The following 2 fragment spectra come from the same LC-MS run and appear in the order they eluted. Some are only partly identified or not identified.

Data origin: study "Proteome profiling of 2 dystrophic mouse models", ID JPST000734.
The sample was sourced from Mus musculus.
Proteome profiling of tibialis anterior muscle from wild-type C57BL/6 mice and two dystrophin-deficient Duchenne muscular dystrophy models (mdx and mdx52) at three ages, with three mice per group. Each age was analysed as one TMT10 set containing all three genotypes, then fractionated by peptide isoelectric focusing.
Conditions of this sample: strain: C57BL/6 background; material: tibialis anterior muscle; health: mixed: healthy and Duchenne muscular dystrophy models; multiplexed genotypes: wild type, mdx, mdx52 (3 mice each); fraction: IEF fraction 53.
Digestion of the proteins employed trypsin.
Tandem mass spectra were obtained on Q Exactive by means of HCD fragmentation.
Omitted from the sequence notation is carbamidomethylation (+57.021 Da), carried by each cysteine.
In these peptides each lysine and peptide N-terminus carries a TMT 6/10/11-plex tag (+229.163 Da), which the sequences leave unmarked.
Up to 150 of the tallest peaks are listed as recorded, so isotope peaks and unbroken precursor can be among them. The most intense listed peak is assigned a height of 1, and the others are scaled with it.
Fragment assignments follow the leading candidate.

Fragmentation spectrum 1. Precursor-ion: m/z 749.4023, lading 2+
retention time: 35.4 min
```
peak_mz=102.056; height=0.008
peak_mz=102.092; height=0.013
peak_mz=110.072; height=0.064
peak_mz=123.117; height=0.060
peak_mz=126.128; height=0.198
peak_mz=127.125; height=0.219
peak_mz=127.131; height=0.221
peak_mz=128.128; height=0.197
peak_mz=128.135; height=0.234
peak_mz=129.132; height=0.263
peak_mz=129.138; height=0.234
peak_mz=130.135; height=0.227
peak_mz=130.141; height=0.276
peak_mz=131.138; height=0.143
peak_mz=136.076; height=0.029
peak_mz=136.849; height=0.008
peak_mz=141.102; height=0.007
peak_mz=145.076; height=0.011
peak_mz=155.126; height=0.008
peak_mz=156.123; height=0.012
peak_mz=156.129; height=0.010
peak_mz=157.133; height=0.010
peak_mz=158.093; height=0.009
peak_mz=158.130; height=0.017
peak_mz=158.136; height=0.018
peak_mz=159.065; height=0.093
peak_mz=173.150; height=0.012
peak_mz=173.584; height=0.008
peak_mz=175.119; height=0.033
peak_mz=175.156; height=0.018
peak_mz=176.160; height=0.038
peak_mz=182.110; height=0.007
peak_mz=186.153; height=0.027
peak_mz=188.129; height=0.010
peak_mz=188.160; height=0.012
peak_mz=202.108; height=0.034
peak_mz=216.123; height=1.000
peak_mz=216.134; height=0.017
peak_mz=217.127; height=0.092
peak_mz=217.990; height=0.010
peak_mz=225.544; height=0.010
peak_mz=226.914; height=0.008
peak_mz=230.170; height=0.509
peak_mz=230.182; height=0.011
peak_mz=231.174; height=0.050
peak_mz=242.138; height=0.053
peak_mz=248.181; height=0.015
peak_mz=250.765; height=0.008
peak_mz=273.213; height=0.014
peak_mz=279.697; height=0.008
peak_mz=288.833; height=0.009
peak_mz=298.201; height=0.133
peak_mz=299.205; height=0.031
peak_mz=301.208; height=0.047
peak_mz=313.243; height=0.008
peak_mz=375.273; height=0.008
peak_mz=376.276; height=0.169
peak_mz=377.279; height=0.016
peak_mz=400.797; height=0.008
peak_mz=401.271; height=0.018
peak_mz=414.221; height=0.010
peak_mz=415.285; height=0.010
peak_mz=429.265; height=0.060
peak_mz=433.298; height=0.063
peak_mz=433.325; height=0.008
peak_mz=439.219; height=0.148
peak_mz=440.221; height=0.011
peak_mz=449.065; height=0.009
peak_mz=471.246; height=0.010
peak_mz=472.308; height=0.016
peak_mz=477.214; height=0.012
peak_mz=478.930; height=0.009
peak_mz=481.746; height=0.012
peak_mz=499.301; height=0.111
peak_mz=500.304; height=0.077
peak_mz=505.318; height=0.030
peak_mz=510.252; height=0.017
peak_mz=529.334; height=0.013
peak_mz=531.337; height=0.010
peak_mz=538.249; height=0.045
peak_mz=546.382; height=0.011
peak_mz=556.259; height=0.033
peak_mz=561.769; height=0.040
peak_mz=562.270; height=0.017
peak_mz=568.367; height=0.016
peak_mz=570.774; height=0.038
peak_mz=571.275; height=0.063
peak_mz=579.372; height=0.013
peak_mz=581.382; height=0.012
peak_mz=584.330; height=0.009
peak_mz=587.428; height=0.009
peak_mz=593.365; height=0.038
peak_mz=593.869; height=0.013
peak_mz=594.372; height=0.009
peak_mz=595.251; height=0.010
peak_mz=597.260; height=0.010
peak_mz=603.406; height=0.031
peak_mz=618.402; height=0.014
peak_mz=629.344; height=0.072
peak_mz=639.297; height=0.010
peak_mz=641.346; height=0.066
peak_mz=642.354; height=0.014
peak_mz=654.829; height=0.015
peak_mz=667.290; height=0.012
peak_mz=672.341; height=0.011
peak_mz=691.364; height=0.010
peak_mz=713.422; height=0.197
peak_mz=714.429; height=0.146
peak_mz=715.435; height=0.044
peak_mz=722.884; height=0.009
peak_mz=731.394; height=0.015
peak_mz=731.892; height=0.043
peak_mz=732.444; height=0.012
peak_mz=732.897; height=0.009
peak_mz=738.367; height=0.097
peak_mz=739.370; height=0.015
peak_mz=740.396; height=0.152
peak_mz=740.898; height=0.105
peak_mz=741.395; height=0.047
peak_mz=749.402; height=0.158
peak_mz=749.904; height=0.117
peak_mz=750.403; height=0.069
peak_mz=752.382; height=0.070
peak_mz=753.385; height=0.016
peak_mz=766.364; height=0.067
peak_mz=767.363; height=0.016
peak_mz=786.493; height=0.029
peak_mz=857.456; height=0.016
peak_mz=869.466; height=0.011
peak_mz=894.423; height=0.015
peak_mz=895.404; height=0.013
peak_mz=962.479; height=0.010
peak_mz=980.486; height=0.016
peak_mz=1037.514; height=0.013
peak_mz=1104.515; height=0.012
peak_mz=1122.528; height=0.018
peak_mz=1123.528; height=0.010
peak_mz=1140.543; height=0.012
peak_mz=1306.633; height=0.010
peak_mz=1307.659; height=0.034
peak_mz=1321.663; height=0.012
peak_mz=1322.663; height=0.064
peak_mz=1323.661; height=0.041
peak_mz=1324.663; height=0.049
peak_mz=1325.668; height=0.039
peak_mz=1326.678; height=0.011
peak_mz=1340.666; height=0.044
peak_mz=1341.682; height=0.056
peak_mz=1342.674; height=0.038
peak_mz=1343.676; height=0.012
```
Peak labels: 376.276 y1 +K | 433.298 y2 +G | 546.382 y3 +L | 603.406 y4 +G | 732.444 y5 +E | 301.208 b1 +A | 429.265 b2 +Q | 667.290 b4 +AE[Cation:Ca] | 766.364 b5 +V | 895.404 b6 +E | 1122.528 b9 +GLG | 415.285 y2-18 | 980.486 y7-18 | 1104.515 b9-18 | 273.213 a1 | 401.271 a2 | 472.308 a3 | 639.297 a4 | 738.367 a5 | 740.396 precursor-18^2 | 749.402 precursor^2 | 102.056 Imm-E | 230.170 whole tag | 126.128 tag reporter | 127.125 tag reporter | 127.131 tag reporter | 128.128 tag reporter | 128.135 tag reporter | 129.132 tag reporter | 129.138 tag reporter | 130.135 tag reporter | 130.141 tag reporter | 131.138 tag reporter | 231.174 whole tag M+1 | 377.279 y1 M+1 | 739.370 a5 M+1 | 740.898 precursor-18^2 M+1 | 741.395 precursor-18^2 M+2 | 749.904 precursor^2 M+1 | 750.403 precursor^2 M+2 | 767.363 b5 M+1 | 1123.528 b9 M+1
Candidates, best first:
* AQAEVEGLGK plus a calcium ion in place of two protons (+37.947 Da), site not determined (confidence 75%)
Neutral mass: 1496.790 Da

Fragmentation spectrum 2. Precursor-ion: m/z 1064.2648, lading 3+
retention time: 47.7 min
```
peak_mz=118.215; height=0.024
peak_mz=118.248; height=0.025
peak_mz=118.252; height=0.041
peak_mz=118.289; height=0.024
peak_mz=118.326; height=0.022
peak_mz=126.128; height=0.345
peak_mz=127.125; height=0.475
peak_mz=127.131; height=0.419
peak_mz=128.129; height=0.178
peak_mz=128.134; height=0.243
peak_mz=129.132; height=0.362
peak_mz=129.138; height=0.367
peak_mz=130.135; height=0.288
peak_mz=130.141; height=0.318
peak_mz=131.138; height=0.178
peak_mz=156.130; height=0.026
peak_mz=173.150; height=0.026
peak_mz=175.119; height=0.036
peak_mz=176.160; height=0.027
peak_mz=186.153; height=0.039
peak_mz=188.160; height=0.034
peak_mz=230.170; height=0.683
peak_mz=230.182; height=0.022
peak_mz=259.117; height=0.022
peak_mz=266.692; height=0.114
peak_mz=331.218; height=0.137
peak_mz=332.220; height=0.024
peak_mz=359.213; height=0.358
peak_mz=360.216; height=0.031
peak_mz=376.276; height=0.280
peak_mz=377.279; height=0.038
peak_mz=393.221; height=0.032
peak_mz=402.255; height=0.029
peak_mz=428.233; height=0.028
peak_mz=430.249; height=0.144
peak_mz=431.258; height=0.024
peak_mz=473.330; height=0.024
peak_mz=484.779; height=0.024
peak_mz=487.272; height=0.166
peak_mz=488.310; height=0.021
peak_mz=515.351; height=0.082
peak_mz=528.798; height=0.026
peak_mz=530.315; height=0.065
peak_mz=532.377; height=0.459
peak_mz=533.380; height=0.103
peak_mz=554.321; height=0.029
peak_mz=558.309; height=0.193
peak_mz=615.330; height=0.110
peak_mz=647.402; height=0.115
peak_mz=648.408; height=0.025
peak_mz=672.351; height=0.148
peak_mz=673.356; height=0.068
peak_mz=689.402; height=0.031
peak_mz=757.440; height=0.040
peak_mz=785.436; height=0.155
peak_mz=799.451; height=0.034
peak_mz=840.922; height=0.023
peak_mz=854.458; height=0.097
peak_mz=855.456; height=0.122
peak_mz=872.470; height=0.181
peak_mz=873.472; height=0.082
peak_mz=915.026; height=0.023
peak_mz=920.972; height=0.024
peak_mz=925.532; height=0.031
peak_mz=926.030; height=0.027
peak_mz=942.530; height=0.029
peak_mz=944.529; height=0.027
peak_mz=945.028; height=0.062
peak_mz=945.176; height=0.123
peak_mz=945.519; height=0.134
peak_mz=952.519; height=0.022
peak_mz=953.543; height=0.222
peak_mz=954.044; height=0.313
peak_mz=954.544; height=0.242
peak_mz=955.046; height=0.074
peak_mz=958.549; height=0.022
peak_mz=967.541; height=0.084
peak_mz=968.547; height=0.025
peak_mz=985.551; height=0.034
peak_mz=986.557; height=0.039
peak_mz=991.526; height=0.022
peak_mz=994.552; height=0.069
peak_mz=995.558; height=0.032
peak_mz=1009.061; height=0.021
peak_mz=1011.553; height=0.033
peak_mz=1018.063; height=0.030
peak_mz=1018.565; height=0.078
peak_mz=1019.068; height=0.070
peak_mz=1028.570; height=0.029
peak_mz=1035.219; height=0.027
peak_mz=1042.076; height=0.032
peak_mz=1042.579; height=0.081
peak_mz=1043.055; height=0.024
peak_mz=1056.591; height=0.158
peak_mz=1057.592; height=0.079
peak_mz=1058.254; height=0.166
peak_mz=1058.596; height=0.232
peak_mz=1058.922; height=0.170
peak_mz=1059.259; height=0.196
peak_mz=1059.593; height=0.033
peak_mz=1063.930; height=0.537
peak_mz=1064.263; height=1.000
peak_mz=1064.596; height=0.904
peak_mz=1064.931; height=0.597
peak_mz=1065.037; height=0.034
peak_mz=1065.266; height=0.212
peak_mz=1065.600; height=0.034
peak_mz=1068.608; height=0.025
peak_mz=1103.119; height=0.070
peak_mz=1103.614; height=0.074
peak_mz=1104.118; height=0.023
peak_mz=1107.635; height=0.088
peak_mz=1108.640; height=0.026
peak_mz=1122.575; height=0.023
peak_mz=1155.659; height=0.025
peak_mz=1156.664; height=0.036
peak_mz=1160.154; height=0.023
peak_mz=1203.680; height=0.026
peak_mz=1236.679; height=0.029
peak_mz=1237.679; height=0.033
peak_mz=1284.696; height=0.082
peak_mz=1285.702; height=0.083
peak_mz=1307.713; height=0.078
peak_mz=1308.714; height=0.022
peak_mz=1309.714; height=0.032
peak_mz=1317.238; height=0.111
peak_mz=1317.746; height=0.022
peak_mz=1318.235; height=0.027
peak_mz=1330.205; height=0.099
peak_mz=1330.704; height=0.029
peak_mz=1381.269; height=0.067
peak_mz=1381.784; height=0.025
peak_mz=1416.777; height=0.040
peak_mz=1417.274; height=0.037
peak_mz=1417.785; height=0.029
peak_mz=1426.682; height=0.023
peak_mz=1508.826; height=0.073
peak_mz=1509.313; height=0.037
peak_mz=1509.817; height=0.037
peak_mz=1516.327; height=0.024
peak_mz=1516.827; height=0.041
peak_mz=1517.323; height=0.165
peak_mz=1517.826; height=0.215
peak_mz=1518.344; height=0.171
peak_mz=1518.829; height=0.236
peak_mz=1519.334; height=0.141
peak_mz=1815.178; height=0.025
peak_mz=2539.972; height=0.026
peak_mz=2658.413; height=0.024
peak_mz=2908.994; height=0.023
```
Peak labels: 376.276 y1 +K | 532.377 y2 +R | 266.692 y2^2 | 647.402 y3 +D | 994.552 y6 +AFE | 1107.635 y7 +I | 554.321 y7^2 | 1236.679 y8 +E | 1307.713 y9 +A | 953.543 y13^2 | 1018.063 y14^2 +E | 1103.119 y16^2 +AV | 944.529 y24^3 | 359.213 b1 +E | 430.249 b2 +A | 487.272 b3 +G | 558.309 b4 +A | 615.330 b5 +G | 672.351 b6 +G | 785.436 b7 +L | 872.470 b8 +S | 985.551 b9 +I | 1056.591 b10 +A | 1155.659 b11 +V | 1284.696 b12 +E | 1042.076 b18^2 | 2658.413 b23 | 515.351 y2-17 | 945.028 y13-17^2 | 1009.061 y14-18^2 | 854.458 b8-18 | 967.541 b9-18 | 331.218 a1 | 402.255 a2 | 530.315 a4 | 757.440 a7 | 1058.254 precursor-17^3 | 1063.930 precursor^3 | 230.170 whole tag | 126.128 tag reporter | 127.125 tag reporter | 127.131 tag reporter | 128.129 tag reporter | 128.134 tag reporter | 129.132 tag reporter | 129.138 tag reporter | 130.135 tag reporter | 130.141 tag reporter | 131.138 tag reporter | 332.220 a1 M+1 | 360.216 b1 M+1 | 377.279 y1 M+1 | 533.380 y2 M+1 | 648.408 y3 M+1 | 673.356 b6 M+1 | 855.456 b8-18 M+1 | 873.472 b8 M+1 | 954.044 y13^2 M+1 | 954.544 y13^2 M+2 | 955.046 y13^2 M+3 | 968.547 b9-18 M+1 | 986.557 b9 M+1 | 995.558 y6 M+1 | 1018.565 y14^2 M+1 | 1019.068 y14^2 M+2 | 1042.579 b18^2 M+1 | 1057.592 b10 M+1 | 1058.596 precursor-17^3 M+1 | 1058.922 precursor-17^3 M+2 | 1059.259 precursor-17^3 M+3 | 1064.263 precursor^3 M+1 | 1064.596 precursor^3 M+2 | 1064.931 precursor^3 M+3 | 1103.614 y16^2 M+1 | 1104.118 y16^2 M+2 | 1108.640 y7 M+1 | 1156.664 b11 M+1 | 1237.679 y8 M+1 | 1285.702 b12 M+1 | 1308.714 y9 M+1 | 1309.714 y9 M+2
Candidates, best first:
* EAGAGGLSIAVEGPSKAEIAFEDRK at M+1 (confidence 99%)
Elemental formula: C132[13C]12H236N33[15N]3O44
Explained intensity: 80%
Bond coverage: 19 of 24
Neutral mass: 3189.773 Da (M+1 peak)
Residues whose order the peaks leave open: G13-K16, A20-E22